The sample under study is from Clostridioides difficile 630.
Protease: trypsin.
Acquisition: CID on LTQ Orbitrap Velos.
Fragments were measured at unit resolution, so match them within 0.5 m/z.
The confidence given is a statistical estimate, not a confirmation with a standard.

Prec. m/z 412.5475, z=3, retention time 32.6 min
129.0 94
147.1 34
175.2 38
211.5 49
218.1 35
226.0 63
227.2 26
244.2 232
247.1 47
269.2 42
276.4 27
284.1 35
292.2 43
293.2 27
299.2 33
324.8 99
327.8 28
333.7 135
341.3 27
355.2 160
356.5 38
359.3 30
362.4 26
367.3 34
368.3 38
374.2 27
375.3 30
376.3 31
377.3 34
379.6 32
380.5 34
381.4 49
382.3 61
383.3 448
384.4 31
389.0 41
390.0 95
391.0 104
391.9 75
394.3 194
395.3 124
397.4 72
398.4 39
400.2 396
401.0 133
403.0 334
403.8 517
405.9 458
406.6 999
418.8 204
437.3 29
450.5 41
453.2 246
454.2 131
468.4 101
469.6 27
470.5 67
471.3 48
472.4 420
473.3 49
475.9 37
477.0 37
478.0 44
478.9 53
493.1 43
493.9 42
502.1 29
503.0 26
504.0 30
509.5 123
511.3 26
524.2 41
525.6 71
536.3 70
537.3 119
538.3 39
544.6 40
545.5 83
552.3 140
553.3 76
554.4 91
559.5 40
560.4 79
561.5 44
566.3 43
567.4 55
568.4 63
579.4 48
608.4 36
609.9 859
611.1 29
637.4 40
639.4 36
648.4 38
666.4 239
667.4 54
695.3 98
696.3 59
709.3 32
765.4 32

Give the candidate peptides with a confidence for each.
QGDVAVEDFKK
ID confidence: high, 99%
Alternatives: nothing close

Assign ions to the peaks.
y(1)	147.1
y(5)-18^2	324.8
y(5)^2	333.7
y(6)^2	383.3
b(4)	400.2
prec-18^3	406.6
y(7)^2	418.8
b(5)-18	453.2
y(8)^2	468.4
b(9)-18^2	472.4
y(4)	537.3
y(4) isotope	538.3
b(10)^2 or y(10)-18^2	545.5
b(6)-18	552.3
y(10)^2	554.4
y(5)	666.4
y(5) isotope	667.4
y(6)	765.4

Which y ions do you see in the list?
y1, y4, y5, y6, y7, y8 and y10.